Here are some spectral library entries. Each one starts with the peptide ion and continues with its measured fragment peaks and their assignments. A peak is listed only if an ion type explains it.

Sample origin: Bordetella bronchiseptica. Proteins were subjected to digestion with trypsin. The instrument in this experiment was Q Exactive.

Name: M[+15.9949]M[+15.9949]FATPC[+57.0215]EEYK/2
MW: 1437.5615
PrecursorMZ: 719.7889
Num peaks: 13
102.055 36 imm. E
120.081 85 imm. F
129.103 100 y1-H2O
130.086 42 y1-NH3
136.076 75 imm. Y
147.113 50 y1
231.079 28 b2-CH4SO
295.078 34 b2
310.176 28 y2
387.134 24 internal PC[+57.0215]E
516.176 35 internal PC[+57.0215]EE
825.350 50 y6
926.397 35 y7
Confidence in the match: secure

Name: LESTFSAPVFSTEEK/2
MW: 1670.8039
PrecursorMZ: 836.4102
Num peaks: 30
102.056 11 imm. E
120.081 41 imm. F
129.103 6 y1-H2O
161.092 6 internal ST-CO
169.133 11 internal PV-CO
171.077 12 internal ST-H2O
189.087 9 internal ST
197.129 17 internal PV
215.139 67 a2
243.134 66 b2
258.145 7 y2-H2O
276.156 9 y2
312.156 13 b3-H2O
318.146 19 internal STF-H2O
330.166 12 b3
336.156 6 internal STF
344.197 10 internal PVF
387.186 6 y3-H2O
413.205 11 b4-H2O
431.229 6 internal PVFS
506.247 15 y4
593.278 25 y5
661.319 7 internal PVFSTE
740.347 32 y6
936.468 100 y8
1007.505 26 y9
1094.537 48 y10
1241.606 21 y11
1342.651 7 y12
1429.687 15 y13
Confidence in the match: secure

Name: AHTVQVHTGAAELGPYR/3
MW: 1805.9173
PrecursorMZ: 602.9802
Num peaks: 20
101.072 12 imm. Q
110.072 100 imm. H
131.082 14 internal TG-CO
136.076 74 imm. Y
159.077 20 internal TG
173.129 12 internal TV-CO
175.119 28 y1
181.109 15 a2
201.123 12 internal TV
209.104 43 b2
239.114 6 internal HT
310.150 6 b3
329.183 9 internal TVQ
492.257 8 y4
605.341 8 y5
734.386 5 y6
805.423 5 y7
933.478 17 y9
1034.528 16 y10
1171.578 6 y11
Confidence in the match: secure

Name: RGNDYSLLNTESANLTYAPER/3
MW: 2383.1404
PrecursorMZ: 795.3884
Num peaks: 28
102.055 19 imm. E
136.076 100 imm. Y
175.119 51 y1
198.087 15 internal NT-H2O
200.139 13 internal LN-CO
216.098 16 internal NT
228.134 12 internal LN
279.097 14 internal DY
384.188 25 y3-NH3
401.214 48 y3
443.198 23 b4
472.252 42 y4
558.771 11 b10-H2O(2+)
606.263 11 b5
635.313 50 y5
675.284 15 b6-H2O
693.291 24 b6
736.361 78 y6
778.383 20 a7
806.378 69 b7
849.446 18 y7
891.468 18 a8
919.463 57 b8
963.492 34 y8
1033.501 27 b9
1121.560 28 y10
1250.611 12 y11
1263.602 12 b11
Confidence in the match: secure

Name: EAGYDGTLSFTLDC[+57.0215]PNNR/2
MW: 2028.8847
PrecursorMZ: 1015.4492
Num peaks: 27
120.081 16 imm. F
136.076 98 imm. Y
173.092 13 a2
175.119 42 y1
183.076 17 b2-H2O
193.098 25 internal GY-CO
201.087 9 b2
212.103 19 internal PN
221.092 12 internal GY
258.108 21 b3
336.117 25 internal GYD
403.162 10 b4-H2O
407.155 9 internal AGYD
483.231 11 y4-NH3
500.257 54 y4
518.189 9 b5-H2O
643.261 8 y5-NH3
660.288 100 y5
676.262 12 b7-H2O
775.316 26 y6
888.398 16 y7
989.449 42 y8
1136.520 31 y9
1223.547 64 y10
1336.623 24 y11
1437.676 11 y12
1494.699 17 y13
Confidence in the match: secure